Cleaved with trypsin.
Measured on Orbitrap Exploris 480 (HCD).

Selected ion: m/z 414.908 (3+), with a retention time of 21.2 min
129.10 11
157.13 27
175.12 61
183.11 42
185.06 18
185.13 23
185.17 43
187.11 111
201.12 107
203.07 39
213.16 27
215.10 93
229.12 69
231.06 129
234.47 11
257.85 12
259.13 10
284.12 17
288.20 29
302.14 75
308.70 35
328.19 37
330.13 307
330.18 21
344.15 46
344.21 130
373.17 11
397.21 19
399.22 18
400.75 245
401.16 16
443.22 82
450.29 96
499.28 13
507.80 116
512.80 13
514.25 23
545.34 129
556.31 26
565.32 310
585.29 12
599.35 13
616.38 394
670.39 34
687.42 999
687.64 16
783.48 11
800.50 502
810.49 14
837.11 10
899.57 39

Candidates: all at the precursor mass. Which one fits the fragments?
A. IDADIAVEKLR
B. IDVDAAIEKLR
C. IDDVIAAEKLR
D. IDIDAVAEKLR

Best fit: C

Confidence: 99%
Fragment ions: internal-IA-CO (157.13), y1 (175.12), internal-IA (185.13), internal-VI-CO (185.17), internal-DV-CO (187.11), a2 (201.12), internal-DD-CO (203.07), internal-VI (213.16), internal-DV (215.10), b2 (229.12), internal-DD (231.06), y2 (288.20), y5 2+ (308.70), internal-DVI (328.19), internal-DDV (330.13), b3 (344.15), y6 2+ (344.21), internal-DVIA (399.22), y7 2+ (400.75), b4 (443.22), y8 2+ (450.29), y9 2+ (507.80), y4 (545.34), y10-H2O 2+ (556.31), y10 2+ (565.32), y5-NH3 (599.35), y5 (616.38), y6-NH3 (670.39), y6 (687.42), y7-NH3 (783.48), y7 (800.50), y8 (899.57)